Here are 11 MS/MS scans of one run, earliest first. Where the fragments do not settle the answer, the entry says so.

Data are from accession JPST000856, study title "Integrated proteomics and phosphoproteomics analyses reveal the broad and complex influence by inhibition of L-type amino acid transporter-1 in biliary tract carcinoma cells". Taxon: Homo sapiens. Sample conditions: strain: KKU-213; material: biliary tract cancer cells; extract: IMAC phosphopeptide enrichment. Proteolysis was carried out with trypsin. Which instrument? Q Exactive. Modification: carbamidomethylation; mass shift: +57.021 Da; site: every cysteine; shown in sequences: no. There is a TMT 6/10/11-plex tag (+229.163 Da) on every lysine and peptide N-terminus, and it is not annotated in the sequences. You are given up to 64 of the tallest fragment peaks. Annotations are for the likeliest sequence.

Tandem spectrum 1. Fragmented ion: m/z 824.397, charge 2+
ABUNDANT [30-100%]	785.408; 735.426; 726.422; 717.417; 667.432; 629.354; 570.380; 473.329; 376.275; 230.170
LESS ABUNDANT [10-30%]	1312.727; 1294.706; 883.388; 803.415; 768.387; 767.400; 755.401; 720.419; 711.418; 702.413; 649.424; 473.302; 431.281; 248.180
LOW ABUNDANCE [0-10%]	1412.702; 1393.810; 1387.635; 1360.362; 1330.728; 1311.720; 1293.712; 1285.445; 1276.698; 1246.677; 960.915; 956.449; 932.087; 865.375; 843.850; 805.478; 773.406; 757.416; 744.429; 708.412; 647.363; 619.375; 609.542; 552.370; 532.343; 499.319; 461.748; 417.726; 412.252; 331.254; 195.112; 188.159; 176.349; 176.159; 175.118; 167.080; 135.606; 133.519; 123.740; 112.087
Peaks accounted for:
ion	m/z
imm R-NH3	112.087
cleaved tag	230.170
y1	376.275
b2	473.302
y2	473.329
a3	532.343
y3-H2O	552.370
y3	570.380
a4	619.375
b4-H2O	629.354
b4	647.363
y4-H2O	649.424
y4	667.432
b6-H3PO4	883.388
Candidates:
1) SRSSS[+79.9663]S[+79.9663]PPPK (65%)
2) SRSS[+79.9663]SS[+79.9663]PPPK (20%)
3) SRS[+79.9663]SSS[+79.9663]PPPK (10%)

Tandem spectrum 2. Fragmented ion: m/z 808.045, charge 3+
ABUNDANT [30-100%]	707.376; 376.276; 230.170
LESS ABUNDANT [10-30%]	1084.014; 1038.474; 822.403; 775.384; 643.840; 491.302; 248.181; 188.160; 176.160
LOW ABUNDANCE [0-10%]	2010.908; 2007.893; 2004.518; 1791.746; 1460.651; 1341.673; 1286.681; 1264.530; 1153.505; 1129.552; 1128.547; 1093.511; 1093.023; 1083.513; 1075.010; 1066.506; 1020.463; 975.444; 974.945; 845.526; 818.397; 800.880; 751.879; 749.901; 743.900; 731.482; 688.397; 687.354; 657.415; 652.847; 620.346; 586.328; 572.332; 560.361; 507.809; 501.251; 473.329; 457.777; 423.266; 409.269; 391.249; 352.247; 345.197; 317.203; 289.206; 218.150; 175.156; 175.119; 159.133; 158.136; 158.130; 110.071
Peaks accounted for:
ion	m/z
cleaved tag	230.170
a1	289.206
b1	317.203
y1	376.276
b4(2+)	423.266
b5-H3PO4(2+)	457.777
y2	491.302
b7-H3PO4(2+)	586.328
y3	620.346
b8-H3PO4(2+)	643.840
b9-H3PO4(2+)	687.354
y4	707.376
b3	731.482
b10-H3PO4(2+)	751.879
precursor-H3PO4(3+)	775.384
y5	822.403
b4	845.526
b14-H3PO4(2+)	974.945
b14-H3PO4(2+) isotope	975.444
y7-H2O	1020.463
y7	1038.474
y8	1153.505
y9-H2O	1264.530
b8-H3PO4	1286.681
Candidates:
1) SGKNS[+79.9663]QEDSEDSEDK (99%)
Modified residues: phosphorylation on S5
Bond coverage: 10 of 14
Order not fixed by the main ion series: G2-K3, S5-E7, S9-E10

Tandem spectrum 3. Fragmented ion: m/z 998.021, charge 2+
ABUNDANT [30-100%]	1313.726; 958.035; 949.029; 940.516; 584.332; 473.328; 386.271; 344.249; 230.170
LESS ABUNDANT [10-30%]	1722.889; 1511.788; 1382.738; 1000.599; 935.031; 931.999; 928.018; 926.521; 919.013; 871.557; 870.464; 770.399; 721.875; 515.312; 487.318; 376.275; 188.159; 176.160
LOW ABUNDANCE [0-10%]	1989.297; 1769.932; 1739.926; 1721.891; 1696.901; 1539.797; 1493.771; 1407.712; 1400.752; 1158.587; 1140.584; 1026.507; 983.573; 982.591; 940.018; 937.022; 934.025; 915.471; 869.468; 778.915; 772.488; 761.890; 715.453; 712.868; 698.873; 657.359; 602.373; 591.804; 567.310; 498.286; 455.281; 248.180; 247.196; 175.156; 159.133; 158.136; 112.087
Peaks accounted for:
ion	m/z
imm R-NH3	112.087
cleaved tag	230.170
y1	376.275
b1	386.271
y2	473.328
a2	487.318
b2-NH3	498.286
b2	515.312
b3-H3PO4	584.332
b8-H3PO4(2+)	591.804
y3	602.373
b10-H3PO4(2+)	712.868
y4	715.453
y5	871.557
precursor-H3PO4(2+)	949.029
y6-H2O	982.591
y6-NH3	983.573
y6	1000.599
b7-H3PO4	1026.507
y9	1313.726
y10-H3PO4	1382.738
y11-H3PO4	1511.788
Candidates:
1) RES[+79.9663]PSEERLEPK (99%)
Modified residues: phosphorylation on S3
Bond coverage: 9 of 11
Order not fixed by the main ion series: P4-E6

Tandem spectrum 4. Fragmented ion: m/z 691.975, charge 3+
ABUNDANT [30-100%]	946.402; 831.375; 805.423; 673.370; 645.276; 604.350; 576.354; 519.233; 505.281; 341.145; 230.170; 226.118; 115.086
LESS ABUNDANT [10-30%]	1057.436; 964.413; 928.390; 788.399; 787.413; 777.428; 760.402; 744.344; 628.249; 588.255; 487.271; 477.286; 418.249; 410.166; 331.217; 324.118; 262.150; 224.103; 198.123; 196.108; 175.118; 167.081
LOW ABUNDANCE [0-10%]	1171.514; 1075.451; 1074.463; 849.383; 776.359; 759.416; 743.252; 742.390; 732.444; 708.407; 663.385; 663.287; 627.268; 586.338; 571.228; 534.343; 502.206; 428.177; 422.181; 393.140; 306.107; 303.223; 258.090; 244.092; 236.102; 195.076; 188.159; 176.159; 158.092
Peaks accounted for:
ion	m/z
y1-NH3	158.092
y1	175.118
int PQ-CO	198.123
int PQ	226.118
cleaved tag	230.170
int QD	244.092
int PC	258.090
y2	262.150
a1	303.223
b1	331.217
int PQD	341.145
b2	418.249
y3	422.181
int PQDS	428.177
a3	477.286
b3-H2O	487.271
y4-NH3	502.206
b3	505.281
y4	519.233
a4	576.354
b4-H2O	586.338
y5-H3PO4	588.255
b4	604.350
y6-H3PO4	645.276
b5-H2O	673.370
y6	743.252
y7-H3PO4	744.344
a6	777.428
b6-H2O	787.413
b6-NH3	788.399
b6	805.423
y8-H3PO4	831.375
y9-H3PO4	946.402
y10-H3PO4	1074.463
y11-H3PO4	1171.514
Candidates:
1) TSSVSNPQDSVGS[+79.9663]PCSR (99%)
Modified residues: phosphorylation on S13
Bond coverage: 10 of 16
Order not fixed by the main ion series: S5-N6, P7-V11, G12-S13

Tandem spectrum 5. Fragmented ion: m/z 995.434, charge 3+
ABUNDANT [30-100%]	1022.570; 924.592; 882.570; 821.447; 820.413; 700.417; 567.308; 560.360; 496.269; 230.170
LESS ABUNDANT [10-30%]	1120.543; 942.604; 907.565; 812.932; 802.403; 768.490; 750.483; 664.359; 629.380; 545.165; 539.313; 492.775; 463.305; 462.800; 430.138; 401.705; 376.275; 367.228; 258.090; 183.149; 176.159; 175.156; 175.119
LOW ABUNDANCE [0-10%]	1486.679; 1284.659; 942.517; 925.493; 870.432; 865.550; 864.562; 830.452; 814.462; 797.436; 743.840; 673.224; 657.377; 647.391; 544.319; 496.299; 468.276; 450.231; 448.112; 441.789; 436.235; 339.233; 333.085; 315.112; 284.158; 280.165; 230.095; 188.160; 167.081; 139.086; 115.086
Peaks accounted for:
ion	m/z
cleaved tag	230.170
b3(2+)	284.158
int PCG	315.112
int CGD	333.085
a1	339.233
b1	367.228
y1	376.275
int PCGD	430.138
int CGDD	448.112
y2	463.305
a2	468.276
b2	496.269
a3	539.313
int PCGDD	545.165
y3	560.360
b3	567.308
y4-H3PO4	629.380
b4	664.359
int PCGDDQ	673.224
y5-H3PO4	700.417
y12-H3PO4(2+)	743.840
y6-H3PO4	814.462
b6-H3PO4	820.413
y7-H3PO4	942.517
y12-H3PO4	1486.679
Candidates:
1) HEAPSS[+79.9663]PISGQPCGDDQNAS[+79.9663]PSK (80%)
2) HEAPS[+79.9663]SPISGQPCGDDQNAS[+79.9663]PSK (15%)
3) HEAPSSPIS[+79.9663]GQPCGDDQNAS[+79.9663]PSK (5%)

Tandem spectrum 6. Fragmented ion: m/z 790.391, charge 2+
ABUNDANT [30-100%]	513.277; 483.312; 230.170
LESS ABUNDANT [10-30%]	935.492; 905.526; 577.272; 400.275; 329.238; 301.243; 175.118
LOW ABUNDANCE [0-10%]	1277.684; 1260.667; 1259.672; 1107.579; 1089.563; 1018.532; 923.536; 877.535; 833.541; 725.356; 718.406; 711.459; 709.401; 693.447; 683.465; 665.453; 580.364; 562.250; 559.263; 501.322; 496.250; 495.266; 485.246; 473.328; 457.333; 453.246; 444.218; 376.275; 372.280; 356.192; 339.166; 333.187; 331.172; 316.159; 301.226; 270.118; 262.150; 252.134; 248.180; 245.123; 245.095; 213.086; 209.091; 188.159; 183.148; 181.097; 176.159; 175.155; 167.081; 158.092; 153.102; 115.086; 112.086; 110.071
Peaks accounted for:
ion	m/z
imm R-NH3	112.086
y1-NH3	158.092
y1	175.118
cleaved tag	230.170
y2-NH3	245.123
y2	262.150
a1	301.243
y3-NH3	316.159
b1	329.238
y3	333.187
a2	372.280
b2	400.275
b3-H3PO4	483.312
y5-CH4SO	513.277
y5-H2O	559.263
y5	577.272
b4-H3PO4	580.364
b5-H3PO4	693.447
y7-CH4SO	725.356
b7-H3PO4	905.526
y9-CH4SO	935.492
Candidates:
1) VAT[+79.9663]PLPDPM[+15.9949]ASR (99%)
Modified residues: phosphorylation on T3 and oxidation on M9
Bond coverage: 6 of 11
Order not fixed by the main ion series: T3-D7, P8-M9

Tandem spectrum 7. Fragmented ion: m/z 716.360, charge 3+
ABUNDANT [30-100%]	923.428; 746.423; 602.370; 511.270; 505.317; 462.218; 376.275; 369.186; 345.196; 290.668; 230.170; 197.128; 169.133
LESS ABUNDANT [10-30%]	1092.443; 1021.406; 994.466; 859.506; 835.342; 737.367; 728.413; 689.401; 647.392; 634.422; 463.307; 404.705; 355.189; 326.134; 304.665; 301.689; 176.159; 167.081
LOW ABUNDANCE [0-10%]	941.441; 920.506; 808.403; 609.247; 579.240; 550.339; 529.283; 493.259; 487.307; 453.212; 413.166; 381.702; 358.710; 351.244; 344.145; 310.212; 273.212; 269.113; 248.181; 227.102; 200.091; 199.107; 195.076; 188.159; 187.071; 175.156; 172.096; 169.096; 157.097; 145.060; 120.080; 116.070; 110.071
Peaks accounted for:
ion	m/z
int GS	145.060
int AP	169.096
int PV-CO	169.133
int AD	187.071
int PV	197.128
int PE-CO	199.107
int PE	227.102
cleaved tag	230.170
y3(2+)	301.689
int PVL	310.212
b1	345.196
y1	376.275
int PEAD	413.166
y2-H2O	487.307
y2	505.317
b3-H3PO4	511.270
y3	602.370
b3	609.247
y4	689.401
y5-H2O	728.413
b5-H3PO4	737.367
y5	746.423
b6-H3PO4	808.403
b5	835.342
y6	859.506
b7-H3PO4	923.428
b8-H3PO4	994.466
b7	1021.406
b8	1092.443
Candidates:
1) DPS[+79.9663]PEADAPVLGSPEK (99%)
Modified residues: phosphorylation on S3
Bond coverage: 11 of 15
Order not fixed by the main ion series: P2-S3, P4-E5, A6-D7, P9-V10

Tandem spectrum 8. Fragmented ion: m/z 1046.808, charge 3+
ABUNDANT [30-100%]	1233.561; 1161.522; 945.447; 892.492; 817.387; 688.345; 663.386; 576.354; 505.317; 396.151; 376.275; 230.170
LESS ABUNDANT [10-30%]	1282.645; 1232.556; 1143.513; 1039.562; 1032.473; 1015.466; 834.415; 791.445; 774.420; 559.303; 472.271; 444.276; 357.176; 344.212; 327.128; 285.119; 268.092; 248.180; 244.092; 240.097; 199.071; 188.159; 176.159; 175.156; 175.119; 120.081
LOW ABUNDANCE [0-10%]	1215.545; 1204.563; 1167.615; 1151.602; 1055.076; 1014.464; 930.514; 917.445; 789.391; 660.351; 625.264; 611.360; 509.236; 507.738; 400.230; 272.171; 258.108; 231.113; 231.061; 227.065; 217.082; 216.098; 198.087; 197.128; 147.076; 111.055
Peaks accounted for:
ion	m/z
imm F	120.081
int QS-H2O	198.087
int SE-H2O	199.071
int QS	216.098
int SE	217.082
cleaved tag	230.170
int EQ-H2O	240.097
int DQ	244.092
int EQ	258.108
b1	344.212
int QLD	357.176
y1	376.275
a2	444.276
b2	472.271
y2	505.317
b3	559.303
y3	576.354
a4	660.351
y4	663.386
b4	688.345
y5-NH3	774.420
a5	789.391
y5	791.445
b5	817.387
y6	892.492
a6	917.445
b6	945.447
b7-H2O	1014.464
b7	1032.473
y7	1039.562
b8-H2O	1143.513
b8	1161.522
y8	1167.615
a9	1204.563
b9	1232.556
b9 isotope	1233.561
y9	1282.645
Candidates:
1) NQSEEQSEASS[+79.9663]EQLDQFTQSAEK (60%)
2) NQSEEQSEAS[+79.9663]SEQLDQFTQSAEK (40%)

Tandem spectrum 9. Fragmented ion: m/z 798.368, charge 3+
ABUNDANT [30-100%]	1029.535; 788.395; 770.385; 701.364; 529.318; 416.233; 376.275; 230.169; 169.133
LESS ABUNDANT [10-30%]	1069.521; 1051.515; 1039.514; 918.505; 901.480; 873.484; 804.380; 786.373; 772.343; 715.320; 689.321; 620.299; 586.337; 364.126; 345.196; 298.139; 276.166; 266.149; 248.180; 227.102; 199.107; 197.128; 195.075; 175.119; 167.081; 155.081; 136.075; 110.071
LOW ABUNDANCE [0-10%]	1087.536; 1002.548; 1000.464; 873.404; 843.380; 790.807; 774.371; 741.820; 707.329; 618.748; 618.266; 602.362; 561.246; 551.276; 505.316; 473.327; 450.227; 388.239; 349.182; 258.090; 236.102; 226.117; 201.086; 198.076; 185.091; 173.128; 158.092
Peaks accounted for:
ion	m/z
y1-NH3	158.092
int PS-H2O	167.081
int VP-CO	169.133
y1	175.119
int PS	185.091
int VP	197.128
cleaved tag	230.169
b1	345.196
y3	349.182
int PVS[+79.9663]	364.126
a2	388.239
b2	416.233
y4	450.227
b3	529.318
y5	551.276
b4	586.337
y6-H3PO4	620.299
b5	701.364
y7-H3PO4	707.329
b6-H2O	770.385
b6	788.395
y8-H3PO4	804.380
a7	873.484
b7	901.480
b8	1029.535
Candidates:
1) DALGDSLQVPVS[+79.9663]PSS[+79.9663]TTSSR (75%)
2) DALGDSLQVPVS[+79.9663]PS[+79.9663]STTSSR (20%)

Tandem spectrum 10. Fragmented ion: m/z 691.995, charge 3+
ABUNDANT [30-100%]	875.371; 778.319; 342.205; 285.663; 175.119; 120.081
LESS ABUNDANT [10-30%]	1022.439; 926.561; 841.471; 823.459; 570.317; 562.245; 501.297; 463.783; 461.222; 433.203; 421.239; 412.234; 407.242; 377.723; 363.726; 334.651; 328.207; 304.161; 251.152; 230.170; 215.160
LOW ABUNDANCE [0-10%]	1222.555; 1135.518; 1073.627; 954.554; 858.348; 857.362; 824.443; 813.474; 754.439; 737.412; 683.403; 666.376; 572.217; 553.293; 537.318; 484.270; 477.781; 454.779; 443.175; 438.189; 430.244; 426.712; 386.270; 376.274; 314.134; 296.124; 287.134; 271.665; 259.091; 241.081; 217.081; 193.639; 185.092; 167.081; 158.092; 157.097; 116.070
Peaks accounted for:
ion	m/z
imm F	120.081
int PS-CO	157.097
y1-NH3	158.092
int PS-H2O	167.081
y1	175.119
int PS	185.092
b1(2+)	193.639
int SE	217.081
cleaved tag	230.170
int EE-H2O	241.081
b2(2+)	251.152
int EE	259.091
b3-H3PO4(2+)	285.663
y2-NH3	287.134
int PSE-H2O	296.124
y2	304.161
int PSE	314.134
b3(2+)	334.651
b4-H3PO4(2+)	342.205
b5-H3PO4(2+)	377.723
b1	386.270
b6-H3PO4(2+)	421.239
b5(2+)	426.712
y3	433.203
y7(2+)	438.189
int PSEE	443.175
b6-H2O(2+)	461.222
b7-H3PO4(2+)	477.781
b2-NH3	484.270
b2	501.297
y4	562.245
b3-H3PO4	570.317
int PSEEE	572.217
b4-H3PO4	683.403
b5-H3PO4	754.439
y6	778.319
b6-H3PO4	841.471
y7-H2O	857.362
y7-NH3	858.348
y7	875.371
b7-H3PO4	954.554
y8	1022.439
y9	1135.518
y10	1222.555
Candidates:
1) RDS[+79.9663]LASLFPSEEEER (99%)
Modified residues: phosphorylation on S3
Bond coverage: 12 of 14
Order not fixed by the main ion series: L4-A5, S10-E11

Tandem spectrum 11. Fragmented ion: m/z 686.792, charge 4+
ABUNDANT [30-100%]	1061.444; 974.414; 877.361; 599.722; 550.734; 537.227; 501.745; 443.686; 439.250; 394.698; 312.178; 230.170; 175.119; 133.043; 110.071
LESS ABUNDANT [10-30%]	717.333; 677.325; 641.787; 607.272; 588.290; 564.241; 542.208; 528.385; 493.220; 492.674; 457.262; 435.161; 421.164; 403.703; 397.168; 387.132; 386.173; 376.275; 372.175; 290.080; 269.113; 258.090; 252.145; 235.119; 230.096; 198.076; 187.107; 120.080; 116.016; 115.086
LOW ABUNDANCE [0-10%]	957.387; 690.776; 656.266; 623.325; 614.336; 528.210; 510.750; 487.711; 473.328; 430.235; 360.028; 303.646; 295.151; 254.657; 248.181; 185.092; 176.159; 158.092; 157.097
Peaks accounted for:
ion	m/z
imm H	110.071
imm F	120.080
imm C(cam)	133.043
int SP-CO	157.097
y1-NH3	158.092
y1	175.119
int SP	185.092
int VS	187.107
int PC-CO	230.096
cleaved tag	230.170
int PH	235.119
int PC	258.090
int CE	290.080
y2-NH3	295.151
y2	312.178
b5-H3PO4(2+)	386.173
int PCE	387.132
b1	397.168
b5(2+)	435.161
b6-H3PO4(2+)	443.686
y7(2+)	487.711
b6(2+)	492.674
b7-H3PO4(2+)	493.220
b3-H3PO4	537.227
b7(2+)	542.208
b8-H3PO4(2+)	550.734
int PHDVD	564.241
y4	588.290
b8(2+)	599.722
b9-H3PO4(2+)	607.272
b9(2+)	656.266
int PHDVDL	677.325
y5	717.333
y6	877.361
y7-NH3	957.387
y7	974.414
y8	1061.444
Candidates:
1) S[+79.9663]AS[+79.9663]PHDVDLCLVSPCEFEHR (99%)
Modified residues: phosphorylation on S1 and phosphorylation on S3
Bond coverage: 13 of 19
Order not fixed by the main ion series: A2-H5, C10-V12, F17-E18